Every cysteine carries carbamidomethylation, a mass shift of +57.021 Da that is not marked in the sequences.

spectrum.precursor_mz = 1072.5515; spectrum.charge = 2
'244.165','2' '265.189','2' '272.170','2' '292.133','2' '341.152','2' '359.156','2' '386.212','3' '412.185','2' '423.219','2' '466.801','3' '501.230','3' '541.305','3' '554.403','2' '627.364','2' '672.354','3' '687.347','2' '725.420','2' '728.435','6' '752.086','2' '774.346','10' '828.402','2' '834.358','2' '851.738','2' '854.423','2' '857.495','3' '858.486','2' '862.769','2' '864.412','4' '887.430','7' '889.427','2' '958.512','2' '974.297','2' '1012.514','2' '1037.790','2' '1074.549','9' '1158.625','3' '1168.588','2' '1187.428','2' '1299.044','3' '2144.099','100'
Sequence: AASEAACLIVSVDETIKNPR
Assignment confidence: 0.90
Formula: C90H154N26O32S | Calculated monoisotopic mass: 2143.0943 Da | Share of listed intensity explained: 66% | Backbone bonds with an ion: 9 of 19 | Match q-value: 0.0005 | Source protein: T-complex protein 1 subunit eta (CCT7, Q99832) | Residues: 505-524 | Protein's organism: Homo sapiens | Observed mass: 2143.088 Da | Specificity: one end was not made by the enzyme | Order not fixed by the main ion series: A1-E4, C7-L8, S11-D13, T15-K17, P19-R20
Ion assignments: 272.170 y2; 386.212 y3; 728.435 y6; 857.495 y7; 1158.625 y10; 359.156 b4; 501.230 b6; 774.346 b8; 887.430 b9; 412.185 b5-18; 2144.099 p

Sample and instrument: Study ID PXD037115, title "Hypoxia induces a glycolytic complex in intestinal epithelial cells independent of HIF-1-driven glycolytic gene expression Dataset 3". Origin (species): Homo sapiens. Sample conditions: strain: Caco-2; material: cells. Digest: trypsin. Analysis was carried out on Q Exactive. Where isotope peaks gave a fragment's charge, it was converted to its singly charged m/z.